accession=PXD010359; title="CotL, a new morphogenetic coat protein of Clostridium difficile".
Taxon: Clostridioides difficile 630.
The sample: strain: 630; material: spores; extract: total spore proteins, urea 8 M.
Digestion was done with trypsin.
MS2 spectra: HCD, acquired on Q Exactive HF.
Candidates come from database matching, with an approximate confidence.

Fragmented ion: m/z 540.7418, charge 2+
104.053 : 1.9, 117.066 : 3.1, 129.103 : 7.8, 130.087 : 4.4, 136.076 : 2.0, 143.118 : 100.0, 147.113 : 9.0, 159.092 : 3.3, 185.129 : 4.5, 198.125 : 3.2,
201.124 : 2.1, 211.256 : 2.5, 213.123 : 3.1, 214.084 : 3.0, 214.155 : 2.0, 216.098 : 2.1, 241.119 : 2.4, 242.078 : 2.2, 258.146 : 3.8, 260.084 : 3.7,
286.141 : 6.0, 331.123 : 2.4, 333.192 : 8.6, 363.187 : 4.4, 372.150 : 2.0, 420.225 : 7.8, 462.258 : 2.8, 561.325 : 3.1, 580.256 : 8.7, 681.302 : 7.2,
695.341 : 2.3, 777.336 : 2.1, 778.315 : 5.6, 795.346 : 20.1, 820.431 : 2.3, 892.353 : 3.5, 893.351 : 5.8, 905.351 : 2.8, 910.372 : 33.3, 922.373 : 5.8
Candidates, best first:
#1 [Carbamidomethyl]-IDNTC[Carbamidomethyl]SWK (0.75)
Precursor neutral mass: 1079.469 Da
Annotated peaks: 143.118 (a1+), 910.372 (y7+), 795.346 (y6+), 147.113 (y1+), 580.256 (y4+), 333.192 (y2+), 420.225 (y3+), 129.103 (y1-H2O+), 681.302 (y5+), 286.141 (b2+), 893.351 (y7-NH3+), 778.315 (y6-NH3+), 130.087 (y1-NH3+), 258.146 (a2+), 159.092 (W immonium), 331.123 (DNT internal), 216.098 (NT internal), 777.336 (y6-H2O+)